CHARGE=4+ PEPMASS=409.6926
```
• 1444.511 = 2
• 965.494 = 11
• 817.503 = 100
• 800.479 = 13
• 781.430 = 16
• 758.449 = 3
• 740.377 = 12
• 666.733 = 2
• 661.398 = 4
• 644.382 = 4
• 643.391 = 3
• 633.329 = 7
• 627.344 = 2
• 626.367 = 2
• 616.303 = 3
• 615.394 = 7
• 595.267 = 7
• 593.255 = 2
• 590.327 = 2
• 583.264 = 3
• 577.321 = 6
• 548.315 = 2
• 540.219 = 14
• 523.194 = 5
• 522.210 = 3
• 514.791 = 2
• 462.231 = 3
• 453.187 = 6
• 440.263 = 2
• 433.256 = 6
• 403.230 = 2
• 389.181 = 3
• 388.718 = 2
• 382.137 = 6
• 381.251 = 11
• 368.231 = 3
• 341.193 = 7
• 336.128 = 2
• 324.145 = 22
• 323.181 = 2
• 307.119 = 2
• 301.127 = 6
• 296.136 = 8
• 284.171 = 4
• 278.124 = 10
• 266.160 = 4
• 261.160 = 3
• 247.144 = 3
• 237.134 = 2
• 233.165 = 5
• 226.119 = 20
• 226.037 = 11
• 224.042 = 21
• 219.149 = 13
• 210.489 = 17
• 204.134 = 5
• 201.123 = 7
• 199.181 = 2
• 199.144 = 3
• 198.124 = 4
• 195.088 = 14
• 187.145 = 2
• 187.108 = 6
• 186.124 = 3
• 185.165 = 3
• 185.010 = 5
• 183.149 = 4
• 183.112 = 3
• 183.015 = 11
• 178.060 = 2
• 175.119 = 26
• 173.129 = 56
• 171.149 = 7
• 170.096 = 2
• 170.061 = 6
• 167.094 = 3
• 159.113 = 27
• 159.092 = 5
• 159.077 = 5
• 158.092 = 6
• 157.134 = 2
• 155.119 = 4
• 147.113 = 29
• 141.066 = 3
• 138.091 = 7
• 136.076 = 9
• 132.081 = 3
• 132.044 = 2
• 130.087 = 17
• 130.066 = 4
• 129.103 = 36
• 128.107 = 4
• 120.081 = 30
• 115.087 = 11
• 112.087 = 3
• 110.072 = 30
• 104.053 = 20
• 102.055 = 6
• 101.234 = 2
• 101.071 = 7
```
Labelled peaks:
129.103  y1-H2O+
110.072  H immonium
147.113  y1+
324.145  b2+
104.053  M immonium
130.087  y1-NH3+
540.219  b4+
740.377  y6+
965.494  y8+
136.076  Y immonium
101.071  Q immonium
341.193  y3+
453.187  b3+
102.055  E immonium
577.321  y5+
159.092  W immonium
266.160  y2-H2O+
284.171  y2+
522.210  b4-H2O+
389.181  int(PQY)
440.263  y4+
323.181  y3-H2O+
336.128  b5++
ID: WHESMPQYHVGHK
ID confidence: firm, 99%
Lower-ranked matches: none
Modifications: none
Chemical formula: C74H102N22O19S
Mass error: +0.0 ppm
Backbone bonds with an ion: 10 of 12
Protein match: Coproporphyrinogen III oxidase (cgoX, P32397)
Residues: 409-421
Taxon: Bacillus subtilis
Neutral mass: 1634.741 Da

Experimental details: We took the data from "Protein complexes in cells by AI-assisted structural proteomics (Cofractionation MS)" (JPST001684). Sample source (organism): Bacillus subtilis subsp. subtilis str. 168. Sample conditions: strain: 168. Digested with trypsin. MS/MS acquired on Q Exactive.